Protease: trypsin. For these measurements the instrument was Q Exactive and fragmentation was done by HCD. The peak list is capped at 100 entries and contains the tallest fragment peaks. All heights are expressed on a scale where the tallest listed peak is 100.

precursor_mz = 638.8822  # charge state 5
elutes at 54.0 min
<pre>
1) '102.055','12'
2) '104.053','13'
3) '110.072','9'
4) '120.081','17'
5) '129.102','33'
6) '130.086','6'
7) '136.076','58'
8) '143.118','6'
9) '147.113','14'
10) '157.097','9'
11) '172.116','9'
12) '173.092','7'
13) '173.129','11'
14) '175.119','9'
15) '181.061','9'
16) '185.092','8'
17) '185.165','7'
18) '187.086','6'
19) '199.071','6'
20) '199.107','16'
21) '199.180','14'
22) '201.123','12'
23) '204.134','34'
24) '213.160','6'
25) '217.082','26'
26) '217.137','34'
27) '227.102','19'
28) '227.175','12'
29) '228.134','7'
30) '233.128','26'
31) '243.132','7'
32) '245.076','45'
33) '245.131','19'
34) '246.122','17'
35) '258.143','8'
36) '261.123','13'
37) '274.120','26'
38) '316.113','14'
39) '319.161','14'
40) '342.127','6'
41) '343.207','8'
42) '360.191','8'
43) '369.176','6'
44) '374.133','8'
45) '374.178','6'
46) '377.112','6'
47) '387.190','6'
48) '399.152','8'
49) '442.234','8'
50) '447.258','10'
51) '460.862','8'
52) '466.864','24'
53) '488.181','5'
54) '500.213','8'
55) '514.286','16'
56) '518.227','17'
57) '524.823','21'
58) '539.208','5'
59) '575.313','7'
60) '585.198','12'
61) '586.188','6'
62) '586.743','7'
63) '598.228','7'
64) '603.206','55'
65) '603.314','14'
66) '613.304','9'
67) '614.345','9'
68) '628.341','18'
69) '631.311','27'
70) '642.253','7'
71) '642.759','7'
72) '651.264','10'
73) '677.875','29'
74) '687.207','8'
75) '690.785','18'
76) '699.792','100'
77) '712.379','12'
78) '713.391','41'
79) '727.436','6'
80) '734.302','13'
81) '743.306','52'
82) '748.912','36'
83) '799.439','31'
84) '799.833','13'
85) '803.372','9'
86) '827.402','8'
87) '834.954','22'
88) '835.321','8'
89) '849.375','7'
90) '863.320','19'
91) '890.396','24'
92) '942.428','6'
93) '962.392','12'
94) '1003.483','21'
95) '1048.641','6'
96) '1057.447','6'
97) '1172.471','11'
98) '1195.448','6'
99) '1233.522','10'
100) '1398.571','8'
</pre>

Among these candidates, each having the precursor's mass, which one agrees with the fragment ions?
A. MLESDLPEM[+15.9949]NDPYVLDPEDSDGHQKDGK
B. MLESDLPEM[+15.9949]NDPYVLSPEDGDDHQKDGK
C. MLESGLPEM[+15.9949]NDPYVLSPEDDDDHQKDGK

Result: C, MLESGLPEM[+15.9949]NDPYVLSPEDDDDHQKDGK. Count of matched b and y ions: 8 for A, 10 for B and 22 for C.

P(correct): 99%
Assigned peaks: 102.055 -> imm E; 104.053 -> imm M; 110.072 -> imm H; 129.102 -> y1-H2O; 130.086 -> y1-NH3; 136.076 -> imm Y; 147.113 -> y1; 204.134 -> y2; 217.137 -> a2; 245.131 -> b2; 258.143 -> internal SGL; 319.161 -> y3; 342.127 -> internal PED; 360.191 -> internal PYV; 374.178 -> b3; 377.112 -> internal M[+15.9949]ND; 387.190 -> internal LESG; 447.258 -> y4; 466.864 -> y12 3+; 488.181 -> internal PEM[+15.9949]N; 500.213 -> b5-H2O; 518.227 -> b5; 575.313 -> y5; 586.743 -> y10 2+; 603.206 -> internal PEM[+15.9949]ND; 603.314 -> a6; 613.304 -> b6-H2O; 631.311 -> b6; 642.253 -> y11-H2O 2+; 642.759 -> y11-NH3 2+; 651.264 -> y11 2+; 687.207 -> internal PEDDDD; 690.785 -> y12-H2O 2+; 699.792 -> y12 2+; 712.379 -> y6; 734.302 -> y13-H2O 2+; 743.306 -> y13 2+; 827.402 -> y7; 849.375 -> y15 2+; 942.428 -> y8; 1057.447 -> y9; 1172.471 -> y10; 1233.522 -> b11; 1398.571 -> y12